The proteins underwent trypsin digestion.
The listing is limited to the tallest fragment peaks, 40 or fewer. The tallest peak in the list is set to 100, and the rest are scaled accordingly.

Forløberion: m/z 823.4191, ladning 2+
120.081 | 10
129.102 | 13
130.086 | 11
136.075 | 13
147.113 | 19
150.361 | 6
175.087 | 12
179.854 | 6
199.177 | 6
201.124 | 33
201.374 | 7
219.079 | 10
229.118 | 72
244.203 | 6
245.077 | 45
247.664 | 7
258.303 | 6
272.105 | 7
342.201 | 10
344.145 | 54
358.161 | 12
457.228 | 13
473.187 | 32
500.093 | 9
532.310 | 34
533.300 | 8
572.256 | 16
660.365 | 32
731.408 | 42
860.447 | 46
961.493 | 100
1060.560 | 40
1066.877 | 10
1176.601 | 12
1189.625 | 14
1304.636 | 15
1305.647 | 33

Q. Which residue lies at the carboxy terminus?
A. That is lysine (K).

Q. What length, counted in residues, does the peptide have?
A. 15 residues in total.

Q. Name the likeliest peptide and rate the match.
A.
1) IDIDEVTEAQANSIK | 99%

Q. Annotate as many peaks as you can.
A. 961.493: y9, 229.118: b2, 344.145: internal-DID, 860.447: y8, 245.077: internal-DE, 731.408: y7, 1060.560: y10, 532.310: y5, 201.124: a2, 660.365: y6, 473.187: internal-DIDE, 147.113: y1, 1304.636: y12, 457.228: b4, 129.102: y1-H2O, 358.161: internal-IDE, 130.086: y1-NH3, 342.201: b3

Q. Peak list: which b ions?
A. b2, b3 and b4.